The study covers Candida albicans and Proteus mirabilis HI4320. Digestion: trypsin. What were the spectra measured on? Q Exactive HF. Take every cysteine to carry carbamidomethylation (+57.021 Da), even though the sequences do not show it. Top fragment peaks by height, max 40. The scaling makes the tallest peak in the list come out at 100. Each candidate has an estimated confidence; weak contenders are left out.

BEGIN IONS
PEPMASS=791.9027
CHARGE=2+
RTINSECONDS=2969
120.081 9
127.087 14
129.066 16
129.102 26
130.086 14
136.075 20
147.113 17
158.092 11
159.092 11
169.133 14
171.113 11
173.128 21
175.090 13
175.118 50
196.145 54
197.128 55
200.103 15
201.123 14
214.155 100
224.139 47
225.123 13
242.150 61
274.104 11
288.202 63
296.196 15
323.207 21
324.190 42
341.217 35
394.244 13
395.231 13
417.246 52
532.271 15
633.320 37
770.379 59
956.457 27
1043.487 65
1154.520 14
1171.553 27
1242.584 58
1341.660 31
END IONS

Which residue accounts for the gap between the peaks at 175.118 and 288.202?
Between the peaks lies a gap of 113.084, matching leucine or isoleucine (L/I), for which the residue mass is 113.084.

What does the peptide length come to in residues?
Length: 13 residues.

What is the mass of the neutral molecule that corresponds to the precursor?
1581.791 Da, the result of (m/z minus 1.00728) times 2.

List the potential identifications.
QLVAQSWHTDEIR
Match confidence: near certain, 99%

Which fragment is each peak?
a2 (214.155); y8 (1043.487); y2 (288.202); b2 (242.150); y6 (770.379); y10 (1242.584); y3 (417.246); y1 (175.118); b2-H2O (224.139); b3-NH3 (324.190); y5 (633.320); b3 (341.217); y11 (1341.660); y7 (956.457); y9 (1171.553); b3-H2O (323.207); internal AQ (200.103); y4 (532.271); y9-NH3 (1154.520); b2-NH3 (225.123); b4-NH3 (395.231); b4-H2O (394.244); imm W (159.092); y1-NH3 (158.092); internal VA (171.113)